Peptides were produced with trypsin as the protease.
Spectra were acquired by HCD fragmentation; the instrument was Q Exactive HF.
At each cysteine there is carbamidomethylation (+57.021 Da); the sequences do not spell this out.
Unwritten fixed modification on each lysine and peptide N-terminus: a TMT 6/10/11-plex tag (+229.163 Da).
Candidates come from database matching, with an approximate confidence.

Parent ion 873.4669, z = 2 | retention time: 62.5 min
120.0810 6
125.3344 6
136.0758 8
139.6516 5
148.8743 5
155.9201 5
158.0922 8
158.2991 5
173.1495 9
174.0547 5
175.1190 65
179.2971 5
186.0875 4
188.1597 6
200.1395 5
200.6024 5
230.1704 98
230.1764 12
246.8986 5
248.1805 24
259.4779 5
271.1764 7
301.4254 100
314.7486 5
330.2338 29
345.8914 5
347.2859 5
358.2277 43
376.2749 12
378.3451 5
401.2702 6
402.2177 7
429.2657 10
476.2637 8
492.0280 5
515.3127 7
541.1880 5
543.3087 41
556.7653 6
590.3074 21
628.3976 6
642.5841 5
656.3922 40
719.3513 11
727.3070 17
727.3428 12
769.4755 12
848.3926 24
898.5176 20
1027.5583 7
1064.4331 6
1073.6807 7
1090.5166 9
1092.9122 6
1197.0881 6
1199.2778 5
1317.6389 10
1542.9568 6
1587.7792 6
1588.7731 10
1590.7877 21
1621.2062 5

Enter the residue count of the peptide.
Its length is 13 residues.

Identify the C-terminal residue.
Arginine, R.

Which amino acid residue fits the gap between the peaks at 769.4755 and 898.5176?
Delta = 129.0421; match: glutamate (E) (residue mass 129.0426).

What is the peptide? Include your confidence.
QANILEEENGMLR 90%

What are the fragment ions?
230.1704 intact tag; 175.1190 y1+; 358.2277 b1+; 543.3087 b3+; 656.3922 b4+; 330.2338 a1+; 848.3926 y7+; 590.3074 y5+; 898.5176 b6+; 769.4755 b5+; 719.3513 y6+; 429.2657 b2+; 1317.6389 y11+; 1090.5166 y9+; 158.0922 y1-NH3+; 476.2637 y4+; 271.1764 y2-NH3+; 402.2177 y3-NH3+; 515.3127 a3+; 1027.5583 b7+; 628.3976 a4+; 401.2702 a2+; 186.0875 int AN

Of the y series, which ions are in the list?
y1, y4, y5, y6, y7, y9 and y11.

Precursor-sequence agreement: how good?
Against the calculated m/z of 873.4563, the error is +12.1 ppm.